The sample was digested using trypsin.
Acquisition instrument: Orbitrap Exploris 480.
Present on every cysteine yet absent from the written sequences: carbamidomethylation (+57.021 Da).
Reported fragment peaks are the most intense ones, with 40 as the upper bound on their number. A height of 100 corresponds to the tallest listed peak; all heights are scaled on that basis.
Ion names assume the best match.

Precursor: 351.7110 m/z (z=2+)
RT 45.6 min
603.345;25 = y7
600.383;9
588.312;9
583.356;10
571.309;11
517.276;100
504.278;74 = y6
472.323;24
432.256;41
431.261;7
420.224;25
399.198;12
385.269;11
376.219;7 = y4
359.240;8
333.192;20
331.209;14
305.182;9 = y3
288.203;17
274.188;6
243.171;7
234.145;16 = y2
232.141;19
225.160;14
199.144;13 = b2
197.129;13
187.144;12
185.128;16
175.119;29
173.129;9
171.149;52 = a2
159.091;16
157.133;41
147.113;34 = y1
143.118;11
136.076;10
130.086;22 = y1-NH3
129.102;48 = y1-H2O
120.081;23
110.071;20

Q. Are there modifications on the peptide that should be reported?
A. No.

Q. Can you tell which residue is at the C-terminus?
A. Lysine (K)

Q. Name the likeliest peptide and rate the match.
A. VVGAAASK
Assignment confidence: 0.99
Other possibilities: nothing close

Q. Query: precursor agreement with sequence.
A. m/z calculated: 351.7109. Resulting error: +0.4 ppm.